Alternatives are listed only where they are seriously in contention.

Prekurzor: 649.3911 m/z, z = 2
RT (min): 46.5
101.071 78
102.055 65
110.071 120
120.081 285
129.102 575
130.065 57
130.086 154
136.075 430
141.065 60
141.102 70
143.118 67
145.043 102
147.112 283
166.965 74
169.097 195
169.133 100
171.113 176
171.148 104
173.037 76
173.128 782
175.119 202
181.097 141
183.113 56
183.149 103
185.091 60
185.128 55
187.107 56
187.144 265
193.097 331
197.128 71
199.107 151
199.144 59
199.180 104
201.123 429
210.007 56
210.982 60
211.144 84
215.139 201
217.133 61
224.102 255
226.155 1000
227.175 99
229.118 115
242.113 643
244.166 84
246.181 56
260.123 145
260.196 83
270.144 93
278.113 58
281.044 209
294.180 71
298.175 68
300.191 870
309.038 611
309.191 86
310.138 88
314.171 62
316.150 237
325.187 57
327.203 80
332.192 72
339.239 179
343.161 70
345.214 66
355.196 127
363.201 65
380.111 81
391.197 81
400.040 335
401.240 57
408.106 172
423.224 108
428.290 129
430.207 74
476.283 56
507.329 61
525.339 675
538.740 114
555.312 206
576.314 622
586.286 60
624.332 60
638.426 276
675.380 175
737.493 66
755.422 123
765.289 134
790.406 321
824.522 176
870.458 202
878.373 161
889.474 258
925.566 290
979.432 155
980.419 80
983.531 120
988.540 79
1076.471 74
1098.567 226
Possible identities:
1. GTTITSVLPKPAL, 99%
Mods: none | Elemental formula: C59H104N14O18 | Matched intensity: 22% | Taxon: Mus musculus | Neutral mass: 1296.768 Da | Order not fixed by the main ion series: G1-T3, P11-L13
Annotated peaks: {"300.19": "y3 +PAL", "428.29": "y4 +K", "525.34": "y5 +P", "638.43": "y6 +L", "737.49": "y7 +V", "824.52": "y8 +S", "925.57": "y9 +T", "260.12": "b3 +GTT", "185.13": "y2-H2O", "141.07": "b2-H2O", "242.11": "b3-H2O", "355.20": "b4-H2O", "755.42": "b8-H2O", "339.24": "int. LPK", "401.24": "int. ITSV"}

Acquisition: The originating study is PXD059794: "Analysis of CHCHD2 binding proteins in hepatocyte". The analysed material came from Mus musculus. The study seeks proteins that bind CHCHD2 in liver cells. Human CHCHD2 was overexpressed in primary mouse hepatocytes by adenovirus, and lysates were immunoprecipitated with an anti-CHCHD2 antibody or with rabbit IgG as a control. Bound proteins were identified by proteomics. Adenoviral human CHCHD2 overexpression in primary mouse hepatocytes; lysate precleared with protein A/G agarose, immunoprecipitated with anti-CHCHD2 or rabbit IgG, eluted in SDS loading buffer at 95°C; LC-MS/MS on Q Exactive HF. Sample conditions: material: primary hepatocytes; genotype: overexpression of human CHCHD2 (adenovirus); extract: co-immunoprecipitation eluate. Proteins were subjected to digestion with trypsin. These spectra were measured on Q Exactive HF.